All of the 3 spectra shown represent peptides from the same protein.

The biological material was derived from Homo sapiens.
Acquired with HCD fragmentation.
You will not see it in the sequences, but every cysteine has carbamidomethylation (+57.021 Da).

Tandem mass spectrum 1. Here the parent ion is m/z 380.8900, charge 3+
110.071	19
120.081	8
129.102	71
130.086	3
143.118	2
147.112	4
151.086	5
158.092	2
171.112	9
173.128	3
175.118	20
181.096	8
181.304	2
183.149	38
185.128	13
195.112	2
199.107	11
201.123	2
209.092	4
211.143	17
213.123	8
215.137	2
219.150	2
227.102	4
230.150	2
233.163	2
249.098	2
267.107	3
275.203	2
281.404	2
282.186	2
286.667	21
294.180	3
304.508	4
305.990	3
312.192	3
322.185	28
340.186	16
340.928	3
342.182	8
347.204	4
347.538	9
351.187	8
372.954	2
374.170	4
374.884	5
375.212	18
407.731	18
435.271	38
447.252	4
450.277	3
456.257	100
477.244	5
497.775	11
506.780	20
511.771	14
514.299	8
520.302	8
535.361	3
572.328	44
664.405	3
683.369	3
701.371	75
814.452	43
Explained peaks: y1 +R at 175.118, y2 +F at 322.185, y3 +I at 435.271, y4 +H at 572.328, y4++ at 286.667, y5 +E at 701.371, y5++ at 351.187, y6 +L at 814.452, y6++ at 407.731, y7++ +P at 456.257, y7+++ at 304.508, y8++ +T at 506.780, b2 +KT at 230.150, y1-NH3 at 158.092, y5-H2O++ at 342.182, y7-H2O++ at 447.252, y8-H2O++ at 497.775, b2-NH3 at 213.123, p-H2O+++ at 374.884, p-NH3+++ at 375.212, int(TP-CO) at 171.112, int(TP-H2O) at 181.096, int(PL-CO) at 183.149, int(TP) at 199.107, int(PL) at 211.143, int(EH-H2O) at 249.098, int(EH) at 267.107, int(TPL-H2O) at 294.180, int(TPL) at 312.192, int(PLE) at 340.186, int(PLEH) at 477.244, immonium H at 110.071, immonium F at 120.081
Possible identities:
1) KTPLEHIFR (prob. 0.99)

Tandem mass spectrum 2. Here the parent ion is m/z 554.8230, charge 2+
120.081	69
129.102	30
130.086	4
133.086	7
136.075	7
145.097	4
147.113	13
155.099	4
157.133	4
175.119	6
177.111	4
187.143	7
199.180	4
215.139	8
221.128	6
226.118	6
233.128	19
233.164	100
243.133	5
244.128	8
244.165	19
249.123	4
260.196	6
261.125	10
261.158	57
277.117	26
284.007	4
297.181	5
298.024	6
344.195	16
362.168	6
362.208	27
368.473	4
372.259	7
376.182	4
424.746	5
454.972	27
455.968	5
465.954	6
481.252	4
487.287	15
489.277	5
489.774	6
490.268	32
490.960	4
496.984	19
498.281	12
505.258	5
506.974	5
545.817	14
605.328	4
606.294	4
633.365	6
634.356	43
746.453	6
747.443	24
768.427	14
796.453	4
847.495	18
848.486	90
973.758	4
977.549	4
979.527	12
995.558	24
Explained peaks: y1 +K at 147.113, y2 +P at 244.165, y3 +K at 372.259, y4 +N[Deamidated] at 487.287, y5 +F at 634.356, y6 +L at 747.443, y7 +T at 848.486, y7++ at 424.746, y8 +F at 995.558, y8++ at 498.281, b2 +IF at 261.158, b3 +T at 362.208, y1-H2O at 129.102, y1-NH3 at 130.086, y8-H2O at 977.549, y8-H2O++ at 489.277, y8-NH3++ at 489.774, b3-H2O at 344.195, a2 at 233.164, p-H2O++ at 545.817, int(TL-CO) at 187.143, int(TL) at 215.139, int(FT-CO) at 221.128, int(N[Deamidated]K) at 244.128, int(FT) at 249.123, immonium F at 120.081
Possible identities:
1) IFTLFN[Deamidated]KPK (prob. 0.99)

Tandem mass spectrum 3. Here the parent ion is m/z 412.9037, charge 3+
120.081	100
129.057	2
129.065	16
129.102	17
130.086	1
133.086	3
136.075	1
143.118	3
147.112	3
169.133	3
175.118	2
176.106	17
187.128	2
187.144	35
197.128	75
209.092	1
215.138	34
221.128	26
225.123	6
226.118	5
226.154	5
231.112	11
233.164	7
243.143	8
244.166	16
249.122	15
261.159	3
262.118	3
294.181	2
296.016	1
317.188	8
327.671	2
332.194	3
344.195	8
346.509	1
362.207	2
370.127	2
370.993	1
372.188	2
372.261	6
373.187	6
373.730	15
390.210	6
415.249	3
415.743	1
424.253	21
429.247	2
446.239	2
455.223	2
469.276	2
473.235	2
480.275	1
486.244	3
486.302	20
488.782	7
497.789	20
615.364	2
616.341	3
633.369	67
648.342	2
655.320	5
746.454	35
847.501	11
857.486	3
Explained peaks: y1 +K at 147.112, y2 +P at 244.166, y3 +K at 372.261, y4 +N at 486.302, y5 +F at 633.369, y5++ at 317.188, y6 +L at 746.454, y6++ at 373.730, y7 +T at 847.501, y7++ at 424.253, y8++ +F at 497.789, y8+++ at 332.194, y1-H2O at 129.102, y1-NH3 at 130.086, y2-H2O at 226.154, y4-NH3 at 469.276, y5-NH3 at 616.341, y7-H2O++ at 415.249, y7-NH3++ at 415.743, y8-H2O++ at 488.782, b2-H2O at 225.123, b3-H2O at 372.188, b4-H2O at 473.235, a2 at 215.138, a3 at 362.207, int(FT-CO) at 221.128, int(FT-H2O) at 231.112, int(IF-CO) at 233.164, int(NK) at 243.143, int(FT) at 249.122, int(IF) at 261.159, int(FN) at 262.118, int(FNK) at 390.210, immonium F at 120.081
Possible identities:
1) EIFTLFNKPK (prob. 0.99)

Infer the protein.
Raftlin (RFTN1, Q14699).

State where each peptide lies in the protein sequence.
KTPLEHIFR (94-102), EIFTLFNKPK (278-287), IFTLFNKPK (279-287).

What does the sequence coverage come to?
19 out of 578 residues (3%).